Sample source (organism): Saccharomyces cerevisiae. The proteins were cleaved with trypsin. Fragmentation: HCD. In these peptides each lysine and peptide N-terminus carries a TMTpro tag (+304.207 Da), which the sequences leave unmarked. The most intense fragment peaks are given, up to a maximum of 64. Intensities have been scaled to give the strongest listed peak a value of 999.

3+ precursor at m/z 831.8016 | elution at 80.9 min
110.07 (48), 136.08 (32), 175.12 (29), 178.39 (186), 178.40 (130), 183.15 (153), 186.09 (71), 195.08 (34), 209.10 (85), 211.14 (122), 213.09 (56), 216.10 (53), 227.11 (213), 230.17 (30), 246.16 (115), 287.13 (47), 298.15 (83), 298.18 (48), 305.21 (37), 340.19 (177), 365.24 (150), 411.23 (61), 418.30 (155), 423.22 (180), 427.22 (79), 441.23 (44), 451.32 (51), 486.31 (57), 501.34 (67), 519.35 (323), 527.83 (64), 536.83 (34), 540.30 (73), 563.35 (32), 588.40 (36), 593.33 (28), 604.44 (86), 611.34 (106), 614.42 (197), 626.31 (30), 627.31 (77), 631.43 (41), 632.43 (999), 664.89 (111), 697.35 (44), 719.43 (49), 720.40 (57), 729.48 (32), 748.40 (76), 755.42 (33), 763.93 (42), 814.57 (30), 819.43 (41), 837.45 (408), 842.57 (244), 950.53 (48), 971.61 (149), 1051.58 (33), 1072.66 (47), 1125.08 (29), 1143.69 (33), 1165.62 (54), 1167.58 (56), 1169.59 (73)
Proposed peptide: ITIPIETANANTIPLSELAHA
Match probability: 0.99
Mods: only the fixed ones; Matched intensity: 71%; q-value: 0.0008; Source protein: Eukaryotic translation initiation factor 4B (TIF3, P34167); Protein positions: 36-56; Species: Saccharomyces cerevisiae; Termini: one end was not made by the enzyme
Peak identities: Imm-H at 110.07 | internal IP-CO at 183.15 | internal AN at 186.09 | y2-H2O at 209.10 | internal IP at 211.14 | internal NT at 216.10 | y2 at 227.11 | internal TAN at 287.13 | y3 at 298.15 | internal PLS at 298.18 | tag ion at 305.21 | internal PIE at 340.19 | y4 at 411.23 | b1 at 418.30 | internal PLSE at 427.22 | internal PIET at 441.23 | b2-H2O at 501.34 | b2 at 519.35 | internal PLSEL at 540.30 | a3 at 604.44 | internal PLSELA at 611.34 | b3-H2O at 614.42 | internal PIETAN at 626.31 | y6 at 627.31 | b3 at 632.43 | b4 at 729.48 | a5 at 814.57 | y8-H2O at 819.43 | y8 at 837.45 | b5 at 842.57 | y9 at 950.53 | b6 at 971.61 | y10 at 1051.58 | b7 at 1072.66 | b8 at 1143.69 | y11 at 1165.62